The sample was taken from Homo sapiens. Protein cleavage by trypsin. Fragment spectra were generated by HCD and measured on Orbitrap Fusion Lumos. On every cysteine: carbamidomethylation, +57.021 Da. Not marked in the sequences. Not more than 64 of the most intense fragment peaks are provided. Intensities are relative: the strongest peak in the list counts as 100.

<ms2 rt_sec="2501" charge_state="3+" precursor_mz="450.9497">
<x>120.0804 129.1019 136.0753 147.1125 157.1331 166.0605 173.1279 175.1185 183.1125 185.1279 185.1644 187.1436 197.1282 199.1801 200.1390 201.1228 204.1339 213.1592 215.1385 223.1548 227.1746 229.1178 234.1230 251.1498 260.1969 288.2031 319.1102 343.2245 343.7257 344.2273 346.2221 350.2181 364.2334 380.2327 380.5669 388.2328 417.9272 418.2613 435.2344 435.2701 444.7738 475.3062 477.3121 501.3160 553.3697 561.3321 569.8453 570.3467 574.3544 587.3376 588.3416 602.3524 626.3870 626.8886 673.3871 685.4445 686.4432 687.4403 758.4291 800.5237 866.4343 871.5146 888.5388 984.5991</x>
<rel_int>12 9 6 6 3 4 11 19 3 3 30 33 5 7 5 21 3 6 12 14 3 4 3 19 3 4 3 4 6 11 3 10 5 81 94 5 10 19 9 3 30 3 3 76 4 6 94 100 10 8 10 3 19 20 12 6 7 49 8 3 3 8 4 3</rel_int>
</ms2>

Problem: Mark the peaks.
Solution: 570.3467 y9 2+ M+1 | 569.8453 y9 2+ | 380.5669 y9 3+ M+1 | 380.2327 y9 3+ | 501.3160 y8 2+ | 444.7738 y7 2+ | 185.1644 a2 | 626.8886 y10 2+ M+1 | 175.1185 y1 | 626.3870 y10 2+ | 417.9272 y10 3+ | 350.2181 b3 | 435.2344 y3 | 758.4291 y6-NH3 | 871.5146 y7-NH3 | 561.3321 y9-NH3 2+ | 213.1592 b2 | 136.0753 Y immonium | 364.2334 internal LHL | 388.2328 y6 2+ | 888.5388 y7 | 984.5991 y8-NH3 | 435.2701 internal HLLA

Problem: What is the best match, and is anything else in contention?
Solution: VLHLLALRPYR [0.99]